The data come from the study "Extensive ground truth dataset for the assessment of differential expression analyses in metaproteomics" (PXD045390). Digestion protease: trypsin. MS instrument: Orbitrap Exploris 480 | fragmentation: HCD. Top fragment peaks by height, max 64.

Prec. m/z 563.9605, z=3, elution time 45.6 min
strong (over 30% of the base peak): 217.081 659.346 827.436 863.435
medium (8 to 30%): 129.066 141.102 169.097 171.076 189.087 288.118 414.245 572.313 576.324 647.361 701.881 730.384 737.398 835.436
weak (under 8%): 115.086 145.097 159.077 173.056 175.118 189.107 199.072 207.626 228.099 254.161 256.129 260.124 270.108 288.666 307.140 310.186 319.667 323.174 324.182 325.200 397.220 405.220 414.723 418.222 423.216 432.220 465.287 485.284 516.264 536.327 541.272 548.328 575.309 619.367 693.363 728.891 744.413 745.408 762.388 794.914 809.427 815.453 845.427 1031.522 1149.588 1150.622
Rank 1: TDAPRPPQPASSAPAAR (99%)
Modifications: none | Molecular formula: C71H116N24O24 | Theoretical neutral mass: 1688.8594 Da | Protein's organism: Rhizobium johnstonii | Order not fixed by the main ion series: P4-R5, P7-Q8, P14-A16
Labelled peaks:
141.102	int AP-CO
159.077	int AS
169.097	int AP
175.118	y1
189.087	a2
199.072	b2-H2O
207.626	y4++
217.081	b2
254.161	int PR
256.129	int PAS
260.124	a3
270.108	b3-H2O
288.118	b3
319.667	b6++
325.200	int APR
397.220	y4-NH3
405.220	y9-H2O++
414.245	y4
423.216	b8-H2O++
432.220	b8++
485.284	y5
516.264	b10++
541.272	b5
572.313	y6
575.309	y12++
576.324	int PRPPQ
659.346	y7
693.363	y14-NH3++
701.881	y14++
728.891	y15-NH3++
730.384	y8
737.398	y15++
794.914	y16++
809.427	y9-H2O
827.436	y9
835.436	a8
845.427	b8-H2O
863.435	b8
1031.522	b10
1149.588	y12